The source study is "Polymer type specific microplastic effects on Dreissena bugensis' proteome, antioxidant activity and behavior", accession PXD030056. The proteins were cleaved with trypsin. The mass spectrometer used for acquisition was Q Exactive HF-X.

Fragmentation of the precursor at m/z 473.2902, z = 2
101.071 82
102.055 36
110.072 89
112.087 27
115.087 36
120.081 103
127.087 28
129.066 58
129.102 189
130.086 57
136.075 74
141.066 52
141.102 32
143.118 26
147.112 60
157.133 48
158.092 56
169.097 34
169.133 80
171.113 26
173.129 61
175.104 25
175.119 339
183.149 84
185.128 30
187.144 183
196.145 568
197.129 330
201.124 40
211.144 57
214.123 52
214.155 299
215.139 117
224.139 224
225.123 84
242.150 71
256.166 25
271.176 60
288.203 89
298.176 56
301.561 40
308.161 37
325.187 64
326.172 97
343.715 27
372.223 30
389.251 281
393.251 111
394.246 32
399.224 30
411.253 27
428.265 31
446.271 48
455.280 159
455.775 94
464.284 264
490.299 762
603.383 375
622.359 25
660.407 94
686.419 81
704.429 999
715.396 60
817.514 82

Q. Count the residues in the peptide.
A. It contains 8 residues.

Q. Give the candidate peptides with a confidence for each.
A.
- QLTLTTIR: high

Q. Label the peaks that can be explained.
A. 175.119 y1 +R, 288.203 y2 +I, 389.251 y3 +T, 490.299 y4 +T, 603.383 y5 +L, 704.429 y6 +T, 817.514 y7 +L, 242.150 b2 +QL, 158.092 y1-NH3, 271.176 y2-NH3, 372.223 y3-NH3, 686.419 y6-H2O, 343.715 y6-H2O(2+), 224.139 b2-H2O, 225.123 b2-NH3, 325.187 b3-H2O, 326.172 b3-NH3, 101.071 a1, 214.155 a2, 464.284 prec-H2O(2+), 187.144 internal LT-CO, 197.129 internal LT-H2O, 215.139 internal LT, 112.087 imm R-NH3

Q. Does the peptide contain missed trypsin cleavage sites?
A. No missed sites.

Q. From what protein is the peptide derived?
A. Carboxypeptidase (DPMN_175948, A0A9D4E979, Dreissena polymorpha), residues 458 to 465.